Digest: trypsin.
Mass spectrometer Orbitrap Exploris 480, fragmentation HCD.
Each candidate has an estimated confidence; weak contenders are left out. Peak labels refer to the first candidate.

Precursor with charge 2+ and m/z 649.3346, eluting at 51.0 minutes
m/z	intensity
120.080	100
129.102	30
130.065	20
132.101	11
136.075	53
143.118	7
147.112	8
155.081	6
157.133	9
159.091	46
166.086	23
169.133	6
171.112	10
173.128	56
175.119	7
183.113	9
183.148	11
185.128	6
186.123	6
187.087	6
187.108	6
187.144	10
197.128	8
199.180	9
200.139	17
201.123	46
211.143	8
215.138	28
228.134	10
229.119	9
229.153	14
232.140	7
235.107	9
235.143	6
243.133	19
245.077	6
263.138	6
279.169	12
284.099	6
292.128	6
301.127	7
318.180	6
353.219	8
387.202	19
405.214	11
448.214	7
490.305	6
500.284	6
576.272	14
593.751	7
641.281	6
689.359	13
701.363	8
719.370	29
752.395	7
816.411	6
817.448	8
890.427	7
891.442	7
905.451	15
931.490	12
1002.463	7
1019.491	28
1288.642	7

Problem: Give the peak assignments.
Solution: [(166.086, "y1"), (279.169, "y2"), (200.139, "b2"), (719.370, "b7"), (905.451, "b8"), (1019.491, "b9"), (183.113, "b2-NH3"), (701.363, "b7-H2O"), (1002.463, "b9-NH3"), (292.128, "internal-AGY"), (120.080, "Imm-F"), (136.075, "Imm-Y"), (159.091, "Imm-W")]

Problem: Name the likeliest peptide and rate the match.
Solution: KAVEAGYWNLF (0.99)

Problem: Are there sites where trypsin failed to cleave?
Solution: Total missed: 1 (after K1).

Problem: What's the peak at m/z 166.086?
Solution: m/z 166.086 is y1: the last residue (F), charge 1+.

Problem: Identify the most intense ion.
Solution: It is Imm-F at m/z 120.080: the immonium ion of phenylalanine.